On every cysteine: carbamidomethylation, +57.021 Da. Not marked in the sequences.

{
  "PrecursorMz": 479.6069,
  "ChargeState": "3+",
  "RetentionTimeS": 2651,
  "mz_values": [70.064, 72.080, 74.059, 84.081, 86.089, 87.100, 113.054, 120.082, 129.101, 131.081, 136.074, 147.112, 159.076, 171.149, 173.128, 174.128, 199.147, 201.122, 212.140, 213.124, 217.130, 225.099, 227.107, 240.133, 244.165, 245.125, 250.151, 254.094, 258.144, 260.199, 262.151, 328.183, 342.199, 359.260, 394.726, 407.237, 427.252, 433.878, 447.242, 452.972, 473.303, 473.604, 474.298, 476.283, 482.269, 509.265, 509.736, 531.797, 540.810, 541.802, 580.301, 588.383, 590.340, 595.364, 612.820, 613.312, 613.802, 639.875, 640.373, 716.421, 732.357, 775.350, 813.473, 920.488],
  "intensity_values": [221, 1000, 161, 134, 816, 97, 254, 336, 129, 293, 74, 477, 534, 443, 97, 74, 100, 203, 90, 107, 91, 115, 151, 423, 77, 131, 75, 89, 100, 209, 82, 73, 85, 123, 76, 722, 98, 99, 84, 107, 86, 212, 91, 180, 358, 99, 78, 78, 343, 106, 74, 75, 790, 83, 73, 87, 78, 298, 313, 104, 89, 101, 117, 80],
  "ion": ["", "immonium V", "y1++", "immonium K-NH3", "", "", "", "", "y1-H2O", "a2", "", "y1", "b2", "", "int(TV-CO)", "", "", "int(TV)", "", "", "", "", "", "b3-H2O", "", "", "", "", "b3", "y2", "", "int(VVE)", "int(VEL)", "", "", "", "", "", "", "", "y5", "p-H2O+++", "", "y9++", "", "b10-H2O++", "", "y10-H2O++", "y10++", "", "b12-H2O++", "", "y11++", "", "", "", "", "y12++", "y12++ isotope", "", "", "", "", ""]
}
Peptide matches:
1. GTVVELDHLAAAIK (high, 99%)
Mods: none
Formula: C64H109N17O20
Calculated mass: 1435.8035 Da
Precursor mass error: -3.2 ppm
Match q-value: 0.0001
Precursor neutral mass: 1435.799 Da
Order not shown by the fragments: G1-T2, L6-L9

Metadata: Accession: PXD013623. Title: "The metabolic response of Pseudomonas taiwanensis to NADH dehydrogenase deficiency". The analysed material came from Pseudomonas taiwanensis. The study tests whether the three respiratory-chain NADH dehydrogenases of the obligate aerobe Pseudomonas taiwanensis are essential, and how knocking out their genes affects physiology and metabolism. Proteomes of wild type and knockout strains were sampled at early, mid and late exponential growth. Sample conditions: strain: VLB120; material: cells. Digestion: trypsin. The instrument used was 6550 iFunnel Q-TOF LC/MS.